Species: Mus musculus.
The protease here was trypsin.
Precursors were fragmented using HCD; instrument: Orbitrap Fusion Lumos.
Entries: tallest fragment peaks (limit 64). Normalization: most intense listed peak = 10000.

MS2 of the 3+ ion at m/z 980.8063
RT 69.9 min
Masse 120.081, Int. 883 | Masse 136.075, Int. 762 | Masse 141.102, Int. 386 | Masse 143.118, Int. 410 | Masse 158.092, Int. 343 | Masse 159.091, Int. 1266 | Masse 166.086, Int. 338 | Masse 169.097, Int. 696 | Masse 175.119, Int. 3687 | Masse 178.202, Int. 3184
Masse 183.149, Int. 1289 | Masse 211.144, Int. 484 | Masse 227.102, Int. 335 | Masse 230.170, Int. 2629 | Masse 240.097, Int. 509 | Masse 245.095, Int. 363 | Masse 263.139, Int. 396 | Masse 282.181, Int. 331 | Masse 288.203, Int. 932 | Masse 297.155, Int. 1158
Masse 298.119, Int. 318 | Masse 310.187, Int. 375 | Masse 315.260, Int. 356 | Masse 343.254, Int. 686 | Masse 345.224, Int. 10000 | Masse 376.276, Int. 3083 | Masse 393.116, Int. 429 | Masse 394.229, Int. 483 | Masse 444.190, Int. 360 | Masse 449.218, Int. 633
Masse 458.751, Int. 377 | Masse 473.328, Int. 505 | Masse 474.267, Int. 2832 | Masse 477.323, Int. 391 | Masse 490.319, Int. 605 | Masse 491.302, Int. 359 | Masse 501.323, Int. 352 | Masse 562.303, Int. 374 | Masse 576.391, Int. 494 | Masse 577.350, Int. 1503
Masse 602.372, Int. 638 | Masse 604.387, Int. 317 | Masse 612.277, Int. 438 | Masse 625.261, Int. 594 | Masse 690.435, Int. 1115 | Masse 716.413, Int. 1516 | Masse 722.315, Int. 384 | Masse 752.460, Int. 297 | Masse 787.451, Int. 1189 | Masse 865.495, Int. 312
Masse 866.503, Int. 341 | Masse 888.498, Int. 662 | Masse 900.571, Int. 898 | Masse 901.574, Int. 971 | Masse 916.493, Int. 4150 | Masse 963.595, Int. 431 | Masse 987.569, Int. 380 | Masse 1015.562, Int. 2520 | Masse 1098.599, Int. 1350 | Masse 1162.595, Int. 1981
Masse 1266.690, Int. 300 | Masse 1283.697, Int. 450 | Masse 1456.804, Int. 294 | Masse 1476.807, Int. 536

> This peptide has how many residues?
Residue count: 24.

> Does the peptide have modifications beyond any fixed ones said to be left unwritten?
Yes. Modification(s): a TMT 6/10/11-plex tag on the N-terminus, oxidation on M9 and trioxidation on C20.

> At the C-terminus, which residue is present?
R, arginine.

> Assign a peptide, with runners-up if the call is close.
[TMT6plex]-ITGTNAEVM[Oxidation]PAQWEFQIGPC[Trioxidation]EGIR - good, 90%

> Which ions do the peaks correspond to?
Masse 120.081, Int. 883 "imm(F)" | Masse 136.075, Int. 762 "n/a" | Masse 141.102, Int. 386 "internal PA-CO" | Masse 143.118, Int. 410 "n/a" | Masse 158.092, Int. 343 "y1-NH3" | Masse 159.091, Int. 1266 "imm(W)" | Masse 166.086, Int. 338 "n/a" | Masse 169.097, Int. 696 "internal PA" | Masse 175.119, Int. 3687 "y1" | Masse 178.202, Int. 3184 "n/a"
Masse 183.149, Int. 1289 "n/a" | Masse 211.144, Int. 484 "n/a" | Masse 227.102, Int. 335 "n/a" | Masse 230.170, Int. 2629 "cleaved tag" | Masse 240.097, Int. 509 "n/a" | Masse 245.095, Int. 363 "internal M[Oxidation]P" | Masse 263.139, Int. 396 "n/a" | Masse 282.181, Int. 331 "n/a" | Masse 288.203, Int. 932 "y2" | Masse 297.155, Int. 1158 "internal PAQ"
Masse 298.119, Int. 318 "n/a" | Masse 310.187, Int. 375 "n/a" | Masse 315.260, Int. 356 "a1" | Masse 343.254, Int. 686 "b1" | Masse 345.224, Int. 10000 "y3" | Masse 376.276, Int. 3083 "n/a" | Masse 393.116, Int. 429 "n/a" | Masse 394.229, Int. 483 "n/a" | Masse 444.190, Int. 360 "internal QWE" | Masse 449.218, Int. 633 "n/a"
Masse 458.751, Int. 377 "n/a" | Masse 473.328, Int. 505 "a3" | Masse 474.267, Int. 2832 "y4" | Masse 477.323, Int. 391 "n/a" | Masse 490.319, Int. 605 "n/a" | Masse 491.302, Int. 359 "n/a" | Masse 501.323, Int. 352 "b3" | Masse 562.303, Int. 374 "n/a" | Masse 576.391, Int. 494 "n/a" | Masse 577.350, Int. 1503 "n/a"
Masse 602.372, Int. 638 "b4" | Masse 604.387, Int. 317 "n/a" | Masse 612.277, Int. 438 "internal PAQWE" | Masse 625.261, Int. 594 "y5" | Masse 690.435, Int. 1115 "n/a" | Masse 716.413, Int. 1516 "b5" | Masse 722.315, Int. 384 "y6" | Masse 752.460, Int. 297 "n/a" | Masse 787.451, Int. 1189 "b6" | Masse 865.495, Int. 312 "n/a"
Masse 866.503, Int. 341 "n/a" | Masse 888.498, Int. 662 "a7" | Masse 900.571, Int. 898 "n/a" | Masse 901.574, Int. 971 "n/a" | Masse 916.493, Int. 4150 "b7" | Masse 963.595, Int. 431 "n/a" | Masse 987.569, Int. 380 "a8" | Masse 1015.562, Int. 2520 "b8" | Masse 1098.599, Int. 1350 "b9-CH4SO" | Masse 1162.595, Int. 1981 "b9"
Masse 1266.690, Int. 300 "b11-CH4SO" | Masse 1283.697, Int. 450 "n/a" | Masse 1456.804, Int. 294 "n/a" | Masse 1476.807, Int. 536 "n/a"

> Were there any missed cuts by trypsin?
No site was missed.